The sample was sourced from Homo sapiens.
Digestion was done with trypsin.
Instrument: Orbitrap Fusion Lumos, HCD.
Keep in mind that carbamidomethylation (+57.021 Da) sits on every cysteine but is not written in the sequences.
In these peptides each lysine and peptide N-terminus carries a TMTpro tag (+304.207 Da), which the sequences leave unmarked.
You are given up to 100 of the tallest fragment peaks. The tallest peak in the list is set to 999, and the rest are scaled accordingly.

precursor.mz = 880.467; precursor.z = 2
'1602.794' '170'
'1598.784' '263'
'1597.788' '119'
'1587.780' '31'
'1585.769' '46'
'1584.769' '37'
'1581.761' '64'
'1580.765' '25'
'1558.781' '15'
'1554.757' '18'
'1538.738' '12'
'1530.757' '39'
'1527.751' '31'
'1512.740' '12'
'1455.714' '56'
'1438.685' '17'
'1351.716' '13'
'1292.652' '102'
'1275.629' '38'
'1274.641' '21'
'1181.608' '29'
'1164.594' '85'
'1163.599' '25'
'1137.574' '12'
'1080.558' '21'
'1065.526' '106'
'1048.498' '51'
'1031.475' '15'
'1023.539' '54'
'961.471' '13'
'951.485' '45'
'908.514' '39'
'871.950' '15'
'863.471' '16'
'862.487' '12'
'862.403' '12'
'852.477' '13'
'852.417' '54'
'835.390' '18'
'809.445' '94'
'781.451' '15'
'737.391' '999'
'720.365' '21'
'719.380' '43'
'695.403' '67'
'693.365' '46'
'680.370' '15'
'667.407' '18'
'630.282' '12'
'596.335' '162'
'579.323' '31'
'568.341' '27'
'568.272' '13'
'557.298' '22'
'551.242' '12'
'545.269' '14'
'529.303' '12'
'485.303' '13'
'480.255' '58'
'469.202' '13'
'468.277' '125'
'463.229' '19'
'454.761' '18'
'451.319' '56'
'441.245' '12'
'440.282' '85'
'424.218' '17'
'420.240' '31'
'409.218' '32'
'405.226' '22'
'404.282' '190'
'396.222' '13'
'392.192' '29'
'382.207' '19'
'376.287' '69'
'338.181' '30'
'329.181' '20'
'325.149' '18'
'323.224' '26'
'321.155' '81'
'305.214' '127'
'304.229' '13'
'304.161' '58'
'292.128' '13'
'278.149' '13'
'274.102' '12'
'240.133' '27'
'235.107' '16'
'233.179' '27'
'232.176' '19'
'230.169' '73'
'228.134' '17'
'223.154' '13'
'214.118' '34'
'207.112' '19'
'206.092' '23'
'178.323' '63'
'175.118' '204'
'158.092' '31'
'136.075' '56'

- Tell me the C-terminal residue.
  Residue: arginine (R).

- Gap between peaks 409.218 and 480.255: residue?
  The gap is 71.037, which matches alanine (A), residue mass 71.037.

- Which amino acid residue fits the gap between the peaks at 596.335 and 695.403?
  gap=99.068; residue=valine (V); residue mass=99.068

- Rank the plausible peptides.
  YQVNVDGTVAAYR
Confidence: 99%

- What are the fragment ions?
  136.08	imm Y
158.09	y1-NH3
175.12	y1
207.11	internal-AY-CO
214.12	internal-VN
228.13	internal-QV
235.11	internal-AY
274.10	internal-DGT
305.21	tag ion
321.16	y2-NH3
329.18	internal-GTVA
338.18	y2
392.19	y3-NH3
409.22	y3
440.28	a1
441.25	internal-QVNV
463.23	y4-NH3
468.28	b1
480.26	y4
568.34	a2
579.32	y5
596.34	b2
667.41	a3
680.37	y6
695.40	b3
719.38	y7-H2O
720.37	y7-NH3
737.39	y7
781.45	a4
809.45	b4
835.39	y8-NH3
852.42	y8
871.95	precursor-NH3^2
908.51	b5
951.49	y9
1023.54	b6
1048.50	y10-NH3
1065.53	y10
1080.56	b7
1163.60	b8-H2O
1164.59	y11
1181.61	b8
1274.64	y12-H2O
1275.63	y12-NH3
1292.65	y12
1351.72	b10

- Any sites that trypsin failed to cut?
  No site was missed.